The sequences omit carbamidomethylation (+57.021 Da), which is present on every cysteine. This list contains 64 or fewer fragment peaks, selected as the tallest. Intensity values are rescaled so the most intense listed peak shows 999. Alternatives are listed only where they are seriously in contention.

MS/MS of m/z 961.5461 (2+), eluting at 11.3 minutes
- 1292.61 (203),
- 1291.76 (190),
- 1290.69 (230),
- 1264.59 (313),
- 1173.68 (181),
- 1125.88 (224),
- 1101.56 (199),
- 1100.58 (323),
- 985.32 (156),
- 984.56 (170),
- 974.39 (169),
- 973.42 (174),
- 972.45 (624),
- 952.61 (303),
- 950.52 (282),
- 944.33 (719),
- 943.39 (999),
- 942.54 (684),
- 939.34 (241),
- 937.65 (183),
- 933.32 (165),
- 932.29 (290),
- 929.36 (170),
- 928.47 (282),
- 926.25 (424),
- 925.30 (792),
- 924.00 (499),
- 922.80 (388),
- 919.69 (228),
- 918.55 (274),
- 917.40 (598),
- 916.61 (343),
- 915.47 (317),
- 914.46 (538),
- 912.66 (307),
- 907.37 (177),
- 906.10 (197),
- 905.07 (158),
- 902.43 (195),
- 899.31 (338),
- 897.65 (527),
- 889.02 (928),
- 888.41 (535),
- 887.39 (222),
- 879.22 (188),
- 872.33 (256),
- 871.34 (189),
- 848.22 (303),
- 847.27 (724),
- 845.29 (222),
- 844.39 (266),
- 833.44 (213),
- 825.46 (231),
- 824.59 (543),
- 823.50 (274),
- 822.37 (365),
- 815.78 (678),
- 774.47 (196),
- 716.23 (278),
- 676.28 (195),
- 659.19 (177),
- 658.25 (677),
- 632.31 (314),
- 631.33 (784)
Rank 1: AVSREDSVKPGAHLTVKK
Posterior probability: 0.90
Competing matches: -
Modified residues: none
Calculated mass: 1921.0745 Da
Mass error: +1.6 ppm
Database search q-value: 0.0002
Order not shown by the fragments: A1-D6, S7-V8, P10-K18
Assigned peaks:
- b6, 658.25
- b6 isotope, 659.19
- b8, 844.39
- y9, 950.52
- p-H2O++, 952.61
- b9, 972.45
- b9 isotope, 973.42
- y12, 1264.59

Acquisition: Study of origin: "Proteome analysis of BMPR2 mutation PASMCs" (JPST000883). The sample comes from Mus musculus. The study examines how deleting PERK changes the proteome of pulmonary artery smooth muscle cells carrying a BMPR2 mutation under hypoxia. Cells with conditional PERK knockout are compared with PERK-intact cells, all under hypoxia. Experimental condition: material: pulmonary artery smooth muscle cells; genotype: BMPR2 mutant, PERK conditional knockout; treatment: hypoxia. Proteolytic enzyme: trypsin. Spectra were acquired on Orbitrap Fusion ETD. Expect fragment mass errors of up to 0.5 m/z.